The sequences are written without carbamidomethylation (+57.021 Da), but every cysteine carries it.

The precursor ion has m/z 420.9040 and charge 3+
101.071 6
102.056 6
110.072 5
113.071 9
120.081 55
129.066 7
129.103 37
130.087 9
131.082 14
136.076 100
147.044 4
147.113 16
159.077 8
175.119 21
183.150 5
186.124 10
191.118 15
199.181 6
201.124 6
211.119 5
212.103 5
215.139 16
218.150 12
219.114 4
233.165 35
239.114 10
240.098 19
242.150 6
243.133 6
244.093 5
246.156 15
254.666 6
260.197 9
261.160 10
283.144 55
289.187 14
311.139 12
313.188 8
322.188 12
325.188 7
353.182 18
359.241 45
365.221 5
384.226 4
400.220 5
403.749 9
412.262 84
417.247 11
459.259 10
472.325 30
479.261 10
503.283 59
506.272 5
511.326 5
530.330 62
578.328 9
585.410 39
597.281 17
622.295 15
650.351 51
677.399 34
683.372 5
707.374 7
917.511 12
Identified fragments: {"147.11": "y1 +K", "218.15": "y2 +A", "365.22": "y3 +F", "479.26": "y4 +N", "578.33": "y5 +V", "707.37": "y6 +E", "917.51": "y8 +PL", "459.26": "y8²⁺", "159.08": "b2 +GT", "683.37": "b7", "129.10": "y1-H2O", "130.09": "y1-NH3", "201.12": "y2-NH3", "131.08": "a2", "102.06": "immonium E", "120.08": "immonium F"}
Candidates:
  GTGKPLEVNFAK, probability 0.99
PTMs: none
Molecular formula: C57H93N15O17
Error: +2.2 ppm
Backbone bonds with an ion: 8 of 11
Observed mass: 1259.690 Da

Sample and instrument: This one is from Mus musculus. Sample details: genotype: wild type; health: healthy. Proteolytic enzyme: trypsin. Setup: Q Exactive HF-X, HCD.